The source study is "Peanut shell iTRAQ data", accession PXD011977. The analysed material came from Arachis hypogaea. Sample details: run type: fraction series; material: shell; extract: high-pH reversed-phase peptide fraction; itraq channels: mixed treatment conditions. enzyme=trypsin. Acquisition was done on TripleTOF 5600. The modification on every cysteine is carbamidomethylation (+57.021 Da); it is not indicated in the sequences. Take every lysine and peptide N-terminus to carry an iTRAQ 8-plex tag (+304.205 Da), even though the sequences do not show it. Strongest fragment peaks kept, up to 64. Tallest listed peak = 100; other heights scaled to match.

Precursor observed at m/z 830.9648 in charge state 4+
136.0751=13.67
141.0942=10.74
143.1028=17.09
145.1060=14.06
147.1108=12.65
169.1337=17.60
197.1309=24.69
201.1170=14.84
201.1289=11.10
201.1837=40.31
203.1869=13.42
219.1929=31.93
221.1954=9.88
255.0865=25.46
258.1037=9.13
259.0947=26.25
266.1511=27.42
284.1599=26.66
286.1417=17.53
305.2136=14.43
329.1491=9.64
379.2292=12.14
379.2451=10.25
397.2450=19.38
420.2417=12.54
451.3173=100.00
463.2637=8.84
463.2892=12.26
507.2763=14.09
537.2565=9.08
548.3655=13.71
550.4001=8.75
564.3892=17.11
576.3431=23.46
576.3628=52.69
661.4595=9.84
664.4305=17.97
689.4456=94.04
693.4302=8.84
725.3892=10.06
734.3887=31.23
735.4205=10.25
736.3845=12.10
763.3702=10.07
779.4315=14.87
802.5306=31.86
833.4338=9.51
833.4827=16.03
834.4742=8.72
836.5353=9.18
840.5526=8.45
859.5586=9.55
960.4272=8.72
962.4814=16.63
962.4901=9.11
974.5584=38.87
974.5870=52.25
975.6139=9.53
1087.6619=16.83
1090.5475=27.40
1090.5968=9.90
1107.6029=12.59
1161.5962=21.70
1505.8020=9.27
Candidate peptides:
1) TGLIIGDLSSGAESIPVSLVNDVDNVK (90%)
Calculated mass: 3319.8336 Da | Mass error: -1.1 ppm | Bonds covered: 10 of 26 | Protein's organism: Arachis hypogaea | Precursor neutral mass: 3319.830 Da
Matched peaks: 451.3173 y1, 664.4305 y3, 1107.6029 y7, 463.2892 b2, 576.3628 b3, 689.4456 b4, 802.5306 b5, 859.5586 b6, 974.5870 b7, 1087.6619 b8, 1090.5475 y7-17, 548.3655 a3, 661.4595 a4, 266.1511 int. PVS-18, 284.1599 int. PVS, 286.1417 int. IGD, 397.2450 int. SIPV, 305.2136 tag ion